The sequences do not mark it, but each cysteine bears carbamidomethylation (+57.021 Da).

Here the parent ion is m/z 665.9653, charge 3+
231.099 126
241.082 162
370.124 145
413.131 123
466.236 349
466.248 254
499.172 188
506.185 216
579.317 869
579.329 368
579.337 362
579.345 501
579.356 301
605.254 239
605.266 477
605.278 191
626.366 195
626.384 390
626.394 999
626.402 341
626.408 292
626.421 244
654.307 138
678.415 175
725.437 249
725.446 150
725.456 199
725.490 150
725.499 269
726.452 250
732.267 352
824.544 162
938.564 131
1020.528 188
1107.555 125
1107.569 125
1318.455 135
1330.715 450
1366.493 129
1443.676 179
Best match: [Dimethyl]-EEEESQESGGNNVLSGFR, 40%
Labelled peaks:
231.099 126 ?
241.082 162 ?
370.124 145 ?
413.131 123 ?
466.236 349 y(4)
466.248 254 ?
499.172 188 ?
506.185 216 ?
579.317 869 ?
579.329 368 y(5)
579.337 362 ?
579.345 501 ?
579.356 301 ?
605.254 239 ?
605.266 477 ?
605.278 191 ?
626.366 195 ?
626.384 390 ?
626.394 999 ?
626.402 341 ?
626.408 292 ?
626.421 244 ?
654.307 138 ?
678.415 175 ?
725.437 249 ?
725.446 150 ?
725.456 199 ?
725.490 150 ?
725.499 269 ?
726.452 250 ?
732.267 352 ?
824.544 162 ?
938.564 131 ?
1020.528 188 y(10)
1107.555 125 y(11)
1107.569 125 ?
1318.455 135 ?
1330.715 450 ?
1366.493 129 ?
1443.676 179 ?

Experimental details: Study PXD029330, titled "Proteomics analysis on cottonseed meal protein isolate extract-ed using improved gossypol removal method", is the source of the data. Material from Gossypium hirsutum was analysed. The sample: material: cottonseed meal protein isolate; treatment: gossypol removal (phosphoric acid in ethanol). Protease: trypsin. Which instrument? TripleTOF 6600.